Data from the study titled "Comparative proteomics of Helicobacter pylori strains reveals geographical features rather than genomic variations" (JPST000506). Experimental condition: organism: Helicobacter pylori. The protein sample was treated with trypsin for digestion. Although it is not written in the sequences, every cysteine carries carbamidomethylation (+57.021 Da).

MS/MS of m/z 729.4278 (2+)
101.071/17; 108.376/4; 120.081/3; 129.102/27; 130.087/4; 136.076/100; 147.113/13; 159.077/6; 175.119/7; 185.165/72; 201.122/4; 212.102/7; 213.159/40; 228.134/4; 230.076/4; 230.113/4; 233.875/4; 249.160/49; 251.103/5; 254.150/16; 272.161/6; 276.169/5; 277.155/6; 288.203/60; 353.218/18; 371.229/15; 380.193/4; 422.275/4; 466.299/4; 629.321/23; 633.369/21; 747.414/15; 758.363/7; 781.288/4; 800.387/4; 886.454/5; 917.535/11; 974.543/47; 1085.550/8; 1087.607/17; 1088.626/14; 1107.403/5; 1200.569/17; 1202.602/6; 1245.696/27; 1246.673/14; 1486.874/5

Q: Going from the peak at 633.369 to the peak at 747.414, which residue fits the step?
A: For a gap of 114.045, the match is asparagine (N), with residue mass 114.043.

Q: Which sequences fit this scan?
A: VLGTLGGINPNFKK
How sure: 99%

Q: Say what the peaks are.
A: F immonium 120.08 | y1-H2O 129.10 | y1-NH3 130.09 | y1 147.11 | int. GT 159.08 | a2 185.17 | int. NP 212.10 | b2 213.16 | int. IN 228.13 | int. LGT-H2O 254.15 | int. LGT 272.16 | int. FK 276.17 | b4-H2O 353.22 | b4 371.23 | y3 422.28 | b5-H2O 466.30 | y5 633.37 | y6 747.41 | y9 974.54 | y12 1245.70

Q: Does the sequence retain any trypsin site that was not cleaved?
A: Yes, 1: after K13.